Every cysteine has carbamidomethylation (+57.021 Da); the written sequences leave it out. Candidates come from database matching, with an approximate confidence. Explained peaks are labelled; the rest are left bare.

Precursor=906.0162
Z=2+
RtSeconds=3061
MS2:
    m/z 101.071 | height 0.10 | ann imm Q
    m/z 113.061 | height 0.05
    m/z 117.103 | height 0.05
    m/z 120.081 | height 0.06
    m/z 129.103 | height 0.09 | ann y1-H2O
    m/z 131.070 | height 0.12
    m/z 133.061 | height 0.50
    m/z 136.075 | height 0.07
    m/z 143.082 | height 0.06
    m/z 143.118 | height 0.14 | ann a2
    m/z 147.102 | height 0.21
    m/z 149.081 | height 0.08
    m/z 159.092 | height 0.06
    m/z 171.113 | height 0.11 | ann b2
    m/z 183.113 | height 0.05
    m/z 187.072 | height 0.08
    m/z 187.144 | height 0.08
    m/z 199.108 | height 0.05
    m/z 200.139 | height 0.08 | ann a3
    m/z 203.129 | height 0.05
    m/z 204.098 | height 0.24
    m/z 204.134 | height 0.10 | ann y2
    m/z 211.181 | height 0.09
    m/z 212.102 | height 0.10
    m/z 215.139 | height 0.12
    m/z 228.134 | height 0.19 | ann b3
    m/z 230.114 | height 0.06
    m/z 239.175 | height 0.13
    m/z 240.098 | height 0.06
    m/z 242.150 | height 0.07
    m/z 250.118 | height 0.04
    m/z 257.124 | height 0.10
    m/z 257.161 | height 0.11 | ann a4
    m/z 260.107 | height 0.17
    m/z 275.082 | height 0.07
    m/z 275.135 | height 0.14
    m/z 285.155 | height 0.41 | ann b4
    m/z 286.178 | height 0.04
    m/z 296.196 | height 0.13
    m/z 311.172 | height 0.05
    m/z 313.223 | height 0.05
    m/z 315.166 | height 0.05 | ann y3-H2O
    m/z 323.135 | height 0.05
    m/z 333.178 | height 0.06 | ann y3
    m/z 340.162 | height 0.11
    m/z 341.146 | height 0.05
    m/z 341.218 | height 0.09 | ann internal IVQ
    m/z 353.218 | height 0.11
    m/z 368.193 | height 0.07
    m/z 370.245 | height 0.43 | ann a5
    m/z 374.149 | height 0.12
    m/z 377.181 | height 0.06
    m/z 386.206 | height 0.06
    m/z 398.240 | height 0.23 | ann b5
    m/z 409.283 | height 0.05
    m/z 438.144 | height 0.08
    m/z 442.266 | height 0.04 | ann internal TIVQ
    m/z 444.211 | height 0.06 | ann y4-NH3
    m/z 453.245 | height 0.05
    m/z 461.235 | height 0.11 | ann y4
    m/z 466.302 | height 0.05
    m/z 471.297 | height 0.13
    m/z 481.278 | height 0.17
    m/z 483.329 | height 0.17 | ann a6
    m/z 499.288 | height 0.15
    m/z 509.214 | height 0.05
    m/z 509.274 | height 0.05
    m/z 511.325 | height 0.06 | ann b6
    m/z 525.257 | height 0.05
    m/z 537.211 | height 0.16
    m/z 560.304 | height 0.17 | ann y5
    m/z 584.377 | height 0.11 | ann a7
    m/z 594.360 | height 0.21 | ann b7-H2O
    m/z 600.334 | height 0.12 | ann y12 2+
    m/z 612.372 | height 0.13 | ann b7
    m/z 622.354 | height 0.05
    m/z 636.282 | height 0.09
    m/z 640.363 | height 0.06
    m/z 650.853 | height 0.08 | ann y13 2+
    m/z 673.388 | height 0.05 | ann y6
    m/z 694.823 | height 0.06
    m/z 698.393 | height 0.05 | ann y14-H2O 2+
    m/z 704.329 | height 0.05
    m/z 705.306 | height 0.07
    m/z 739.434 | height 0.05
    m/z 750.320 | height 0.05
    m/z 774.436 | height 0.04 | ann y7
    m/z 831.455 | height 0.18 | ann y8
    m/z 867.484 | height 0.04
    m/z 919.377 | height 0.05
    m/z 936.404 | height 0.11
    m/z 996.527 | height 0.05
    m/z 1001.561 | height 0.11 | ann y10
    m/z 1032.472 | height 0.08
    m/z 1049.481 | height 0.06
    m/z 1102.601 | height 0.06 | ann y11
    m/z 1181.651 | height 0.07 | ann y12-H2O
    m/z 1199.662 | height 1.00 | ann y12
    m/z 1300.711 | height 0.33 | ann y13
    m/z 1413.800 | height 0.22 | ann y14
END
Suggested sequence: GLGGILTPTGLGTIVQEGK
Conf.: high
Formula: C80H139N21O26
Calculated monoisotopic mass: 1810.0200 Da
Intensity explained: 49%
Bonds covered: 15 of 18
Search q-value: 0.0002
Precursor neutral mass: 1810.018 Da
Peptide ends: one end was not made by the enzyme

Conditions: For digestion, trypsin was used. Run on Q Exactive HF, fragmented with HCD.